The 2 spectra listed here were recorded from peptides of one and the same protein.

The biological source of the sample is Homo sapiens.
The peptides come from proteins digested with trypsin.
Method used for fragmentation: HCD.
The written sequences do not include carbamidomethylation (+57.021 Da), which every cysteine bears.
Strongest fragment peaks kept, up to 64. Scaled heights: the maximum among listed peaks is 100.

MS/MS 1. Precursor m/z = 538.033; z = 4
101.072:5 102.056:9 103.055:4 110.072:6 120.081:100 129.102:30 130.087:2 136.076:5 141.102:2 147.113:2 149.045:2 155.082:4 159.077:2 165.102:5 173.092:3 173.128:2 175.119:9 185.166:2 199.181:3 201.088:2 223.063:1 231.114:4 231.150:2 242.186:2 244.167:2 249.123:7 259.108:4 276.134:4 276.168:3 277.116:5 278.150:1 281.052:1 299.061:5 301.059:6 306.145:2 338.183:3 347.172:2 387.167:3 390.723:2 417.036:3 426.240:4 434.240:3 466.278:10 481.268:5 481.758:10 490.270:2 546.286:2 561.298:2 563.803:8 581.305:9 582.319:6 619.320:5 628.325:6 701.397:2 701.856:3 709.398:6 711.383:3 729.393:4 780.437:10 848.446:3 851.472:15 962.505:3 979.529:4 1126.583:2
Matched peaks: 101.072 immonium Q | 102.056 a1 | 120.081 immonium F | 136.076 immonium Y | 159.077 int. TG | 173.092 a2 | 175.119 y1 | 201.088 b2 | 242.186 int. LK | 249.123 int. FE-CO | 259.108 int. FE-H2O | 276.134 int. FQ | 277.116 int. FE | 306.145 int. TGF | 338.183 y2 | 347.172 int. FQA | 390.723 y6^2 | 426.240 y7^2 | 434.240 int. KTGF | 466.278 y3 | 481.268 y8-H2O^2 | 481.758 y8-NH3^2 | 490.270 y8^2 | 563.803 y9^2 | 581.305 y4 | 582.319 b6-H2O | 619.320 y10-H2O^2 | 628.325 y10^2 | 701.856 y11^2 | 709.398 y5 | 729.393 b7-H2O | 780.437 y6 | 851.472 y7 | 962.505 y8-NH3 | 979.529 y8
Rank 1: EALKTGFFEFQAAKDKYR (secure)

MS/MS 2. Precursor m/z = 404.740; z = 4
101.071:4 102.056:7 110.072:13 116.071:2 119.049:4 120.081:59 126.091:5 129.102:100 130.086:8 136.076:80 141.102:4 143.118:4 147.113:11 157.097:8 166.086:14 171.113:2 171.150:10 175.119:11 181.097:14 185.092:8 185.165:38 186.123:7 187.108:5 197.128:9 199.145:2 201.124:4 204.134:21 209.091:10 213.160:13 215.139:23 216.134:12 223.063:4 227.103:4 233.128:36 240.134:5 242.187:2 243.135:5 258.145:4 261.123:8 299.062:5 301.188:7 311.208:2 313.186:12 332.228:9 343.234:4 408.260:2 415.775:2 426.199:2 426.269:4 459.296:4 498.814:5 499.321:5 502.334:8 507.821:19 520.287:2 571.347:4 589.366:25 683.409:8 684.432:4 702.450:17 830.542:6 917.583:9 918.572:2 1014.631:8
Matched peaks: 102.056 immonium E | 129.102 y1-H2O | 130.086 y1-NH3 | 136.076 immonium Y | 147.113 y1 | 185.165 a2 | 186.123 y2-H2O | 187.108 y2-NH3 | 197.128 y6^3 | 204.134 y2 | 213.160 b2 | 240.134 int. LSG-H2O | 258.145 int. LSG | 313.186 int. PSK | 332.228 y3 | 415.775 y8^2 | 426.269 int. PSKL | 459.296 y9^2 | 498.814 y10-H2O^2 | 502.334 y5 | 507.821 y10^2 | 589.366 y6 | 684.432 y7-H2O | 702.450 y7 | 830.542 y8 | 917.583 y9 | 1014.631 y10
Rank 1: VLEPYPSKLSGLKGK (secure)

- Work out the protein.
  Leucine--tRNA ligase, cytoplasmic (LARS1, Q9P2J5).

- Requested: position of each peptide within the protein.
  VLEPYPSKLSGLKGK (271-285), EALKTGFFEFQAAKDKYR (819-836).

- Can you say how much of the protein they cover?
  Of 1176 residues, they cover 33 (3%).